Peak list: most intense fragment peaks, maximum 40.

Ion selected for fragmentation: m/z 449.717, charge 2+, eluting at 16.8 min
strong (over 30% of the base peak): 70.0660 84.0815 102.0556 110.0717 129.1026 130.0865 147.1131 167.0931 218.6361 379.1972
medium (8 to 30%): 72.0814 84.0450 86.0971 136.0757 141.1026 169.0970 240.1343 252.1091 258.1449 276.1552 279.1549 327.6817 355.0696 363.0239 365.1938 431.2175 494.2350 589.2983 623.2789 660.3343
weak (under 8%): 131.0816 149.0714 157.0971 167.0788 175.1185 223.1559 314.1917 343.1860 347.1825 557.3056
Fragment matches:
167.0931 → a1
129.1026 → y1-H2O
84.0815 → imm K-NH3
147.1131 → y1
110.0717 → imm H
130.0865 → y1-NH3
102.0556 → imm E
623.2789 → b5
252.1091 → b2
258.1449 → y2-H2O
494.2350 → b4
84.0450 → imm E-H2O
86.0971 → imm L/I
276.1552 → y2
365.1938 → b3
347.1825 → b3-H2O
Ranked matches:
* H(cam)GLEEEK [0.55]
* (cam)-HGLEEEK [0.15]
These differ only in where the modification sits.
Observed mass: 897.419 Da

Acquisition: The material is from Drosophila melanogaster. The sample was digested using trypsin. Instrument used: Q Exactive HF. Fragmentation used: HCD.